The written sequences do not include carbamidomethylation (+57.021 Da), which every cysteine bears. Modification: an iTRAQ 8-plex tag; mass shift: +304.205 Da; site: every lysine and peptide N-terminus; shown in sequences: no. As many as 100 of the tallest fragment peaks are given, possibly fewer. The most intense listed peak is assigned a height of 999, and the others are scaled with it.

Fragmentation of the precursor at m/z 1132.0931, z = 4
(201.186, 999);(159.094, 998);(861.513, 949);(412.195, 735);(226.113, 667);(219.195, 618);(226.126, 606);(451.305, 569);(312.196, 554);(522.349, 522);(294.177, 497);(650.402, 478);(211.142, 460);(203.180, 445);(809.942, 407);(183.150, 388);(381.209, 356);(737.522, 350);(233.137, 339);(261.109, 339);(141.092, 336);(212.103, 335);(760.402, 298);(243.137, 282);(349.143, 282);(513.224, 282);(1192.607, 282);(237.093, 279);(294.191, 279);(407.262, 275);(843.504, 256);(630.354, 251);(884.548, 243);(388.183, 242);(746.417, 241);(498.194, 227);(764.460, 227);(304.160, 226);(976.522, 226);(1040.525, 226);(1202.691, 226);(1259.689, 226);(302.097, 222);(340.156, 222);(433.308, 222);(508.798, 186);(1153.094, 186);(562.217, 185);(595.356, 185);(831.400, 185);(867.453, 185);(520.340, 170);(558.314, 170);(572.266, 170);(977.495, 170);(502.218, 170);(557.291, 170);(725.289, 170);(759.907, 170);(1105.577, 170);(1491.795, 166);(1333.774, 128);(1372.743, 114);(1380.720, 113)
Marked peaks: 522.349 -> y2+ +AK; 650.402 -> y3+ +Q; 764.460 -> y4+ +N; 861.513 -> y5+ +P; 976.522 -> y6+ +D; 1105.577 -> y7+ +E; 1192.607 -> y8+ +S; 737.522 -> b1+ +K; 1202.691 -> b5+; 1259.689 -> b6+ +G; 630.354 -> b6++; 760.402 -> b8++ +PY; 809.942 -> b9++ +V; 1040.525 -> b13++; 433.308 -> y1-H2O+; 302.097 -> int. GED; 412.195 -> int. PQW; 159.094 -> Imm-W
Top candidate: KFCASGPYVGEDCPQWMVPITISTSEDPNQAK
Confidence: 90%
Calculated mass: 4524.2532 Da | Precursor error: +19.9 ppm | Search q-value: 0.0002 | Protein: Aminopeptidase (Npepps, F1M9V7) | Order not shown by the fragments: F2-S5, P7-Y8, G10-C13, P14-T24, A31-K32

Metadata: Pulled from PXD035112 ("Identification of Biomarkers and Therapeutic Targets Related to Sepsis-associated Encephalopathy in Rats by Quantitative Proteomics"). The origin of the sample is Rattus norvegicus. The protein sample was treated with trypsin for digestion. Analysis was carried out on TripleTOF 5600.